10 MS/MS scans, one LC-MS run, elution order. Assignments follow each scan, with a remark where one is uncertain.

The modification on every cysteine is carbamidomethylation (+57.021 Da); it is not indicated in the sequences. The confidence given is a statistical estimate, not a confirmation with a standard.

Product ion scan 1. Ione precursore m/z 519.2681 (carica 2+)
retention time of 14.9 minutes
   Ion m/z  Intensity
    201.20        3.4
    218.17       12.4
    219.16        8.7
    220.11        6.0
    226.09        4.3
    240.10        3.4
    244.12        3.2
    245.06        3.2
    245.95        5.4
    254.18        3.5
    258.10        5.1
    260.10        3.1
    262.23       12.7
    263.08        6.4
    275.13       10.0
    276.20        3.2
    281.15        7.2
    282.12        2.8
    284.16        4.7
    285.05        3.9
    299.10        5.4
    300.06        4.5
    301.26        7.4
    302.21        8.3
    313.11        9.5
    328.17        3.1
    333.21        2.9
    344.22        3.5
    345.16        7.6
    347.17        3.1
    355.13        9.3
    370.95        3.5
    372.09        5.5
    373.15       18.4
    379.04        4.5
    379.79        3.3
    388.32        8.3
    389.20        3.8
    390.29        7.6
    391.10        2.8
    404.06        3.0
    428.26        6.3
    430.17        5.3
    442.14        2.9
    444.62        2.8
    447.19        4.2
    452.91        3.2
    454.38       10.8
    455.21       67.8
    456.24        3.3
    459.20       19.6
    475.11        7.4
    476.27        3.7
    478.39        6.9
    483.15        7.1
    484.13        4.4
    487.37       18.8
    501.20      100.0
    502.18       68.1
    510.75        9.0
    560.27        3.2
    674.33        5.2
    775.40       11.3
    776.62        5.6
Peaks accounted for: 245.06 (b_2-H2O) | 275.13 (y_2) | 388.32 (y_3) | 459.20 (y_4) | 560.27 (y_5) | 674.33 (y_6) | 775.40 (y_7)
Leading candidate: DM[Oxidation]TNTAIKK
Match confidence: 0.90
Molecular formula: C42H76N12O16S
Explained intensity: 10%
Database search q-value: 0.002

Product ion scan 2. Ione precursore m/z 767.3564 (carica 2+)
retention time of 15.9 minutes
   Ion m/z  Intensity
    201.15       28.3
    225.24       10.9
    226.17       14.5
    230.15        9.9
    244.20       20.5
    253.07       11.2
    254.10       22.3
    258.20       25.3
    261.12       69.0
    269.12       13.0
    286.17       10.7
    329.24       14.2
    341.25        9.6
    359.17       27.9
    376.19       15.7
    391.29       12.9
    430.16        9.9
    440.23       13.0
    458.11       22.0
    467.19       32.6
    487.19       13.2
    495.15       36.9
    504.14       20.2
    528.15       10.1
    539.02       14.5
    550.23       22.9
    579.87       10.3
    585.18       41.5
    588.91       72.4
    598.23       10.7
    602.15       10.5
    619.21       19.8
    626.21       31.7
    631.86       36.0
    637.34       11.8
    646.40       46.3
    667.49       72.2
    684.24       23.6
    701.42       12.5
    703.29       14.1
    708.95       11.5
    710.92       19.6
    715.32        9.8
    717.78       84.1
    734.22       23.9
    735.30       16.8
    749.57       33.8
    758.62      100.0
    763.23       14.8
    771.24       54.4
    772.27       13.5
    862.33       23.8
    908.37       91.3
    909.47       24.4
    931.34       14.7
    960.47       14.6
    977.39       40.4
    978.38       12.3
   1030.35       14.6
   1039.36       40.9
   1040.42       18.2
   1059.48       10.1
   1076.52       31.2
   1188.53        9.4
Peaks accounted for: 201.15 (b_2) | 244.20 (a_3 or y_2-NH3) | 254.10 (b_3-H2O) | 261.12 (y_2) | 329.24 (b_4) | 359.17 (y_3-NH3) | 376.19 (y_3) | 430.16 (a_5) | 440.23 (b_5-H2O) | 458.11 (b_5) | 487.19 (y_4-NH3) | 504.14 (y_4) | 579.87 (b_11²⁺) | 619.21 (y_5) | 631.86 (y_11²⁺) | 667.49 (y_12²⁺) | 717.78 (y_13²⁺) | 734.22 (y_6) | 758.62 (parent-H2O²⁺) | 862.33 (y_7) | 977.39 (y_8) | 978.38 (y_8 13C) | 1030.35 (b_10) | 1059.48 (y_9-NH3) | 1076.52 (y_9)
Leading candidate: VTAGEVDKDDQDNK
Match confidence: 0.99
Molecular formula: C61H100N18O28
Explained intensity: 46%
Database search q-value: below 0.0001

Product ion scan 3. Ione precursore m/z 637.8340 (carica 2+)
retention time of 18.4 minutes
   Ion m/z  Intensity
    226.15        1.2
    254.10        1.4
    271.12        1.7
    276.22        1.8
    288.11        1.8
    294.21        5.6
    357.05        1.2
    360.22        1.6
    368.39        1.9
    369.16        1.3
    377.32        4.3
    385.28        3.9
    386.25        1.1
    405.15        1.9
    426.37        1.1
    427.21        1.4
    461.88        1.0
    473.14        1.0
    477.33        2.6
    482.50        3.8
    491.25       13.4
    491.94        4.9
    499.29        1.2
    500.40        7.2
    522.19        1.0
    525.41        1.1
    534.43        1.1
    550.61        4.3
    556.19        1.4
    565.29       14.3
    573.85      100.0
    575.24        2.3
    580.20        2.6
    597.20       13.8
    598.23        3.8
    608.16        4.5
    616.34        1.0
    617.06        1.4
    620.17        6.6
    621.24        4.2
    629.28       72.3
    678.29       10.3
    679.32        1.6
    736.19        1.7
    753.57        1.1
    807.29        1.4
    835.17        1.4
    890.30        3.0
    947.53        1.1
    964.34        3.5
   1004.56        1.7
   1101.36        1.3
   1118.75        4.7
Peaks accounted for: 294.21 (y_2) | 377.32 (b_6²⁺) | 385.28 (b_3) | 386.25 (b_3 13C) | 491.25 (b_8²⁺) | 580.20 (b_5-NH3) | 597.20 (b_5) | 598.23 (b_5 13C) | 629.28 (parent-H2O²⁺) | 678.29 (y_5) | 679.32 (y_5 13C) | 890.30 (y_7) | 964.34 (b_8-NH3) | 1118.75 (y_9)
Leading candidate: RNNPDRVEFK
Match confidence: 0.99
Molecular formula: C54H87N19O17
Explained intensity: 43%
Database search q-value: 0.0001

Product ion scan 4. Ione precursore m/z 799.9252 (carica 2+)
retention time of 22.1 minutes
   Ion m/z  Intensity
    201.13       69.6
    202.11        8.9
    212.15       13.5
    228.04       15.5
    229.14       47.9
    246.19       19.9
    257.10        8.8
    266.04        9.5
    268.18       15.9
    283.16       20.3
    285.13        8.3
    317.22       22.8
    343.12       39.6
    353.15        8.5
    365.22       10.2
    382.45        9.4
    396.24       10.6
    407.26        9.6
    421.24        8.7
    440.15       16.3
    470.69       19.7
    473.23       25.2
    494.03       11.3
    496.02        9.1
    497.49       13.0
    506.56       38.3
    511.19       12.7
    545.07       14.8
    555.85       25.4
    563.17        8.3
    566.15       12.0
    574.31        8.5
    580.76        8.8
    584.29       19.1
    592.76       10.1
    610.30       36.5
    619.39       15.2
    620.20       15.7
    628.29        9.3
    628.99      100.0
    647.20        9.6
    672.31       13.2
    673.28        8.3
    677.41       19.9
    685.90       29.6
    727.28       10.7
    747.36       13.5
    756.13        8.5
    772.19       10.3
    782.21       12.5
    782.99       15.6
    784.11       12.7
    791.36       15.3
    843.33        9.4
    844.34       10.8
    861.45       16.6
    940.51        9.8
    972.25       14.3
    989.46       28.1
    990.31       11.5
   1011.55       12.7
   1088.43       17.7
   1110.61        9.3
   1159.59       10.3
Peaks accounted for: 201.13 (a_2) | 229.14 (b_2) | 246.19 (y_2) | 317.22 (y_3) | 343.12 (b_3) | 440.15 (b_4) | 473.23 (y_5) | 511.19 (b_5) | 610.30 (y_6 or b_6) | 628.99 (y_12²⁺) | 685.90 (y_13²⁺) | 747.36 (y_7) | 861.45 (y_8) | 989.46 (y_9 or b_9) | 1088.43 (y_10) | 1159.59 (y_11)
Leading candidate: DLNPAVQNHHGVAVK
Match confidence: 0.50
Alternative assignments: DINPAVQNHHGVAVK 0.50
These differ only by I and L, which have the same mass.

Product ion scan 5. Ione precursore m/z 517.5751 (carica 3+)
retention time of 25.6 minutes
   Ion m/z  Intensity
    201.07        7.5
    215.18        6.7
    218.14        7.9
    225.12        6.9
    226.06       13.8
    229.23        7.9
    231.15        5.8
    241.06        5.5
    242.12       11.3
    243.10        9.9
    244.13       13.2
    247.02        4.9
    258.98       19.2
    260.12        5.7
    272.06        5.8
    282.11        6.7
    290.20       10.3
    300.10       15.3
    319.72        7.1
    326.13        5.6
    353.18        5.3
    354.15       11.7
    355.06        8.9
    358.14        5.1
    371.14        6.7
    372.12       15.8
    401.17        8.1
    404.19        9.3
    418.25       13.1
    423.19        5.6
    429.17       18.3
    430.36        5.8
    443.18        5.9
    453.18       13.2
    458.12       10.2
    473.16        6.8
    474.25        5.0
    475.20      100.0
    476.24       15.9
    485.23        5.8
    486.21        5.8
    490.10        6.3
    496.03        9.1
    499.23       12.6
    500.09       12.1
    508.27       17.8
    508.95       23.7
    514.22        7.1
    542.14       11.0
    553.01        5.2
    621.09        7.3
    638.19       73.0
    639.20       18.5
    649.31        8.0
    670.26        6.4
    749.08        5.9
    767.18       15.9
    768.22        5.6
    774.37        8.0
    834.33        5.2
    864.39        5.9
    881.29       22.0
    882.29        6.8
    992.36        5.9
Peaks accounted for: 282.11 (b_3-H2O) | 290.20 (y_2) | 300.10 (b_3) | 401.17 (y_3-NH3 or a_4) | 418.25 (y_3) | 429.17 (b_4) | 430.36 (b_4 13C) | 458.12 (y_4-NH3) | 475.20 (y_4) | 476.24 (y_4 13C) | 542.14 (b_5) | 638.19 (y_5) | 639.20 (y_5 13C) | 670.26 (b_6) | 767.18 (y_6) | 768.22 (y_6 13C) | 881.29 (y_7) | 882.29 (y_7 13C)
Leading candidate: AVEELQNEYGQDR
Match confidence: 0.99
Molecular formula: C64H99N19O26
Explained intensity: 48%
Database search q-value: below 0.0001

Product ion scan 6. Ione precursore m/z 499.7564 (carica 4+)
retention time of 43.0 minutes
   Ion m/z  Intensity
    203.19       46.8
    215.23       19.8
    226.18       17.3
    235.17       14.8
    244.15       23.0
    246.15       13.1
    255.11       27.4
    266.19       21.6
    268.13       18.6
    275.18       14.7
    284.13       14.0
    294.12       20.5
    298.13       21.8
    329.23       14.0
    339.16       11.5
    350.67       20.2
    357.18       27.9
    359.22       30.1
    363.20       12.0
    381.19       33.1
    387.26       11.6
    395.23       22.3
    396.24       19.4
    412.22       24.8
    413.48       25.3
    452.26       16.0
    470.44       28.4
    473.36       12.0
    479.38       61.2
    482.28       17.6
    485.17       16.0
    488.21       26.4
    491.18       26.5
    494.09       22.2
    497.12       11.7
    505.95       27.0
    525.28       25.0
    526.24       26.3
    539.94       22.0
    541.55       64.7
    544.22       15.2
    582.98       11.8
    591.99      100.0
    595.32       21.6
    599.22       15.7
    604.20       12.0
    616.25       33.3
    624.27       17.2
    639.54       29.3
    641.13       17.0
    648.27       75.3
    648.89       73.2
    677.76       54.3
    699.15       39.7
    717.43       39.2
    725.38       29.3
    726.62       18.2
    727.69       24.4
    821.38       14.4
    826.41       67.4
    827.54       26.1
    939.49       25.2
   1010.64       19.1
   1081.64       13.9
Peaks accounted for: 226.18 (b_2-NH3) | 266.19 (y_2-H2O) | 284.13 (y_2) | 329.23 (y_5²⁺) | 339.16 (b_3-NH3) | 363.20 (y_3-H2O) | 381.19 (y_3) | 395.23 (b_4-H2O) | 485.17 (y_11³⁺ or b_12³⁺) | 526.24 (b_5-H2O or y_4-H2O) | 539.94 (y_8²⁺) | 544.22 (y_4 or b_5) | 604.20 (y_9²⁺) | 677.76 (y_10²⁺) | 821.38 (y_13²⁺)
Leading candidate: QNIGMVFQHFHLYPHK
Match confidence: 0.99
Molecular formula: C94H134N26O21S
Explained intensity: 18%
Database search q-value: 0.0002

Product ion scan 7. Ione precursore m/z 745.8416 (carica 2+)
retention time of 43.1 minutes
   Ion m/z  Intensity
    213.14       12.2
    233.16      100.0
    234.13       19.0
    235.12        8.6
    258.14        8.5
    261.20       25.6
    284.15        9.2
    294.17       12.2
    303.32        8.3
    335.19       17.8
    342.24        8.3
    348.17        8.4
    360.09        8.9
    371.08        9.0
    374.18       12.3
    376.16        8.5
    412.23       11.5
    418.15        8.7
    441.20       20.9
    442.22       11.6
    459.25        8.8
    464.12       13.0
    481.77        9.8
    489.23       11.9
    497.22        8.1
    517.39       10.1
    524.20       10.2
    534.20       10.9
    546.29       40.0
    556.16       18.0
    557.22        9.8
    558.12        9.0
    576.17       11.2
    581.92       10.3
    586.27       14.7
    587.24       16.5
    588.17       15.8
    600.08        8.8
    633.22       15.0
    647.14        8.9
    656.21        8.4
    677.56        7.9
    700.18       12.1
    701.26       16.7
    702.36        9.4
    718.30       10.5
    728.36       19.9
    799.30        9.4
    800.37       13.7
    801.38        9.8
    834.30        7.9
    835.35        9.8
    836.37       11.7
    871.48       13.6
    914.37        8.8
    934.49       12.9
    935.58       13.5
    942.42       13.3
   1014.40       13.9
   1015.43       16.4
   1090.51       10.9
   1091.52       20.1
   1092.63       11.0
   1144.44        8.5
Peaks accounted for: 233.16 (a_2) | 261.20 (b_2) | 294.17 (y_2) | 348.17 (b_3) | 441.20 (y_3) | 459.25 (b_4-H2O) | 556.16 (y_4) | 836.37 (b_7) | 1014.40 (y_8)
Leading candidate: M[Oxidation]ISETEEVDFFK
Match confidence: 0.99
Molecular formula: C66H99N13O24S
Explained intensity: 25%
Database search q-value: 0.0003

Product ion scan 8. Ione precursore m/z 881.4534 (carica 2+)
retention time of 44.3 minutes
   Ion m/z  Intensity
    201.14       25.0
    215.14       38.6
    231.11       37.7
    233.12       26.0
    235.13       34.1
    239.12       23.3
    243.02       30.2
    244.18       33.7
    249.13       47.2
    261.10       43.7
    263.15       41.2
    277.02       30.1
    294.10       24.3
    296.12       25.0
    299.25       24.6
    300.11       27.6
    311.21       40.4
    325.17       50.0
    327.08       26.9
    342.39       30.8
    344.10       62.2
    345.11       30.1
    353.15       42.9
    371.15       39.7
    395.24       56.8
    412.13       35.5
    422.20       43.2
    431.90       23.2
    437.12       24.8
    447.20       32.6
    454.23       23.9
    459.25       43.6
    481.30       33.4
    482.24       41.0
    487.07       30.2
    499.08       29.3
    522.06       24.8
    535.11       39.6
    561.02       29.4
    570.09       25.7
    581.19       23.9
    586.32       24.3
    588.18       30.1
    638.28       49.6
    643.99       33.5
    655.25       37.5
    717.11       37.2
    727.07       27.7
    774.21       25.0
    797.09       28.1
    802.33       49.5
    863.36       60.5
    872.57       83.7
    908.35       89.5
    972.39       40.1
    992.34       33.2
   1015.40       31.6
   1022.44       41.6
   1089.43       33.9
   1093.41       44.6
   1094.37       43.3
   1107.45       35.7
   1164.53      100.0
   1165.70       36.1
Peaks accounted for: 239.12 (b_3-H2O) | 422.20 (y_3) | 499.08 (b_5) | 535.11 (y_4) | 581.19 (b_6-NH3) | 872.57 (parent-H2O²⁺) | 908.35 (y_7) | 1022.44 (y_8) | 1093.41 (y_9) | 1164.53 (y_10) | 1165.70 (y_10 13C)
Leading candidate: QAGLEVAANPYLISCR
Match confidence: 0.90
Molecular formula: C76H124N22O24S
Explained intensity: 23%
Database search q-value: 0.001

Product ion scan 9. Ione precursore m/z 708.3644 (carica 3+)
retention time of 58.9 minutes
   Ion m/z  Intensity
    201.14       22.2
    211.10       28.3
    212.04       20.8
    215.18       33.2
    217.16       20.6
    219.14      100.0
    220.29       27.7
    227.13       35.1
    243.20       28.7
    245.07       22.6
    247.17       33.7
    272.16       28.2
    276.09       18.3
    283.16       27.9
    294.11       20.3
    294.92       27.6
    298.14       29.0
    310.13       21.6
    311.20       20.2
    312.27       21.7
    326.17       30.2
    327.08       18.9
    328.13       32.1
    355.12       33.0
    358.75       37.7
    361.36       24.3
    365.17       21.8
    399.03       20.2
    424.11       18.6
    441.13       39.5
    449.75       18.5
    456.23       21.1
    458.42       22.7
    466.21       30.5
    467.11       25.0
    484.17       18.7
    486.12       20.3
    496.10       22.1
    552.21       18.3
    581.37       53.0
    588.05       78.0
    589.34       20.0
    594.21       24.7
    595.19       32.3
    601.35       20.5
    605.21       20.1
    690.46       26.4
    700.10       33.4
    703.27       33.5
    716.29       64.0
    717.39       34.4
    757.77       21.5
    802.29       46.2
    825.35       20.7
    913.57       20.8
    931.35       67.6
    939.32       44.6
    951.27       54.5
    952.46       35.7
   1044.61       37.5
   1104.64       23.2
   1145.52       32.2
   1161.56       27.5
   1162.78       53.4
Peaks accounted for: 219.14 (a_2) | 247.17 (b_2) | 276.09 (y_2-H2O) | 294.11 (y_2) | 326.17 (b_3-H2O) | 365.17 (y_3) | 466.21 (y_4) | 581.37 (y_10²⁺) | 594.21 (y_5) | 939.32 (y_16²⁺) | 951.27 (y_8) | 952.46 (y_8 13C) | 1161.56 (y_10)
Leading candidate: FVPETLM[Oxidation]QPLDEIQTAFK
Match confidence: 0.90
Molecular formula: C97H151N21O30S
Explained intensity: 25%
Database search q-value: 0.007

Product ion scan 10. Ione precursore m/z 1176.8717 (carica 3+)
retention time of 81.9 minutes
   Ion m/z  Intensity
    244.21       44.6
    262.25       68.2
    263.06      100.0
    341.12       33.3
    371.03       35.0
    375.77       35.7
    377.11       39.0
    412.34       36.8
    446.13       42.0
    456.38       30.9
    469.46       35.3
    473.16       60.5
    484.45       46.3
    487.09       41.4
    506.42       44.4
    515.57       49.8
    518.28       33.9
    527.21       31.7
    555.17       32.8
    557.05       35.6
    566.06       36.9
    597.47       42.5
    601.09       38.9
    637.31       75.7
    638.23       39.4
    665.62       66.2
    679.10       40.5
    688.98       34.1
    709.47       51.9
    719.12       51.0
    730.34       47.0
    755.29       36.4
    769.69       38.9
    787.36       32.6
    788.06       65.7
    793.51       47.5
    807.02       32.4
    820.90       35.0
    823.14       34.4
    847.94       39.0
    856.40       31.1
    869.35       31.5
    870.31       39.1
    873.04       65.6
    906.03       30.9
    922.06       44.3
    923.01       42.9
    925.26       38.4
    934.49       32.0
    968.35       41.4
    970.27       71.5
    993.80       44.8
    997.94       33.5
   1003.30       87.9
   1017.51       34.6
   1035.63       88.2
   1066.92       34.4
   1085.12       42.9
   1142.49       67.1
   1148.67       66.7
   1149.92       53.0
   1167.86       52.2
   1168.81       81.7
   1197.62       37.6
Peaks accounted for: 637.31 (y_5) | 638.23 (y_5 13C) | 922.06 (y_17²⁺) | 1035.63 (y_9) | 1148.67 (y_10)
Leading candidate: EMDGPGEGTNPDEMLLGAAATCYIITLAAMMER
Match confidence: 0.90
Molecular formula: C147H238N38O52S5
Explained intensity: 11%
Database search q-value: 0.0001

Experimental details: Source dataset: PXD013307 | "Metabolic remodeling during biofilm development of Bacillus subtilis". Sampled organism(s): Bacillus subtilis subsp. subtilis NCIB 3610 = ATCC 6051 = DSM 10. Recorded for this sample: strain: NCIB 3610; material: pellicle biofilm cells; time: 32 h. The peptides come from proteins digested with trypsin. Fragmentation was carried out by HCD. Fragment masses are of low resolution, good to about 0.5 m/z.